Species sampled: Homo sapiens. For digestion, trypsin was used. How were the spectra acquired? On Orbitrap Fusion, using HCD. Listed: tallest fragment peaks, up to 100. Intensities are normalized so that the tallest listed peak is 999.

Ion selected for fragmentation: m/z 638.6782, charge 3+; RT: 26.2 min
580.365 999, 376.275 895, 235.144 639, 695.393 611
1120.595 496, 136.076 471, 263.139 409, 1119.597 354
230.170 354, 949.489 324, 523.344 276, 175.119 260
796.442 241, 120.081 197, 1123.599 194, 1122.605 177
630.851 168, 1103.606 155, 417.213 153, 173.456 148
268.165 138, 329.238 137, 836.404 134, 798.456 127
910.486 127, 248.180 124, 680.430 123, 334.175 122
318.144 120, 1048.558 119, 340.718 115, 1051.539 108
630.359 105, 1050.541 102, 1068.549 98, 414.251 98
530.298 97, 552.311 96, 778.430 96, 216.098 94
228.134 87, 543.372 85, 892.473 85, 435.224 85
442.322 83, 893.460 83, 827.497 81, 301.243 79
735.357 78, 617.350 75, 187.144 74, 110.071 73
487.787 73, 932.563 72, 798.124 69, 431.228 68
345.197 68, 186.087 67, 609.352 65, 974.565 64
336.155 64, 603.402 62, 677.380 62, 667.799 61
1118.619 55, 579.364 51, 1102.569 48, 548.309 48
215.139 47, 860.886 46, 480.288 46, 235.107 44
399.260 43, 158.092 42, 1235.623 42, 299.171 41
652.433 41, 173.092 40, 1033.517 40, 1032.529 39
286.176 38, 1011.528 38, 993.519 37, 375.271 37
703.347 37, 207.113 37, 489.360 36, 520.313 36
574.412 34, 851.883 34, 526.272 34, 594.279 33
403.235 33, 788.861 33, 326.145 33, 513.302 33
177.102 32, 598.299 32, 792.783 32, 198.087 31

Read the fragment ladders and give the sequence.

The precursor's neutral mass is 1913.013 Da, given m/z 638.6782 and charge 3+.

The y series goes from the C-terminus, and its starting value is water plus a proton (19.018):
y1 376.275: +357.257 = K(+229.16)
y2 523.344: +147.069 = F
y3 580.365: +57.021 = G
y4 695.393: +115.028 = D
y5 796.442: +101.049 = T
y6 910.486: +114.044 = N
y7 1011.528: +101.042 = T
y8 1068.549: +57.021 = G
How far from the last y ion to MH+? 845.47 = a gap, left open

b ladder, read from the N-terminal end, beginning with a proton (1.007):
b2 263.139: +262.132 = possibly V + Y (order not shown)
b3 334.175: +71.036 = A
b4 435.224: +101.049 = T
b5 548.309: +113.085 = L/I

b 548.309 plus y 1068.549 differs from the neutral mass plus two protons by 298.17 = a gap, left open

From these steps alone: (262.132 Da)ATL(298.17 Da)GTNTDGFK[+229.1629]. Mass does not tell L from I, so L stands for either.

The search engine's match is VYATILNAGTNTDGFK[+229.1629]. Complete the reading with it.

VY accounts for the 262.132 gap (calc. 262.132).
LNA accounts for the 298.17 gap (calc. 298.164).
Total: 1913.010 Da calculated, 1913.013 Da from the precursor.

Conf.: very strong
Assignments: y1 376.275, y2 523.344, y3 580.365, y4 695.393, y5 796.442, y6 910.486, y7 1011.528, y8 1068.549, b2 263.139, b3 334.175, b4 435.224, b5 548.309, y4-H2O 677.380, y5-H2O 778.430, y6-H2O 892.473, y6-NH3 893.460, y7-H2O 993.519, y8-H2O 1050.541, y8-NH3 2+ 526.272, y10-H2O 1235.623, b4-H2O 417.213, b5-H2O 530.298, a2 235.144, a5 520.313, internal NA-CO 158.092, internal AT 173.092, internal NA 186.087, internal TI-CO 187.144, internal TN-H2O 198.087, internal YA-CO 207.113, internal TI 215.139, internal TN 216.098, internal LN 228.134, internal YA 235.107, internal ATI-H2O 268.165, internal ATI 286.176, internal LNA 299.171, internal YAT-H2O 318.144, internal YAT 336.155, internal ATIL 399.260, imm. F 120.081, imm. Y 136.076, cleaved tag 230.170, y8-H2O iso1 1051.539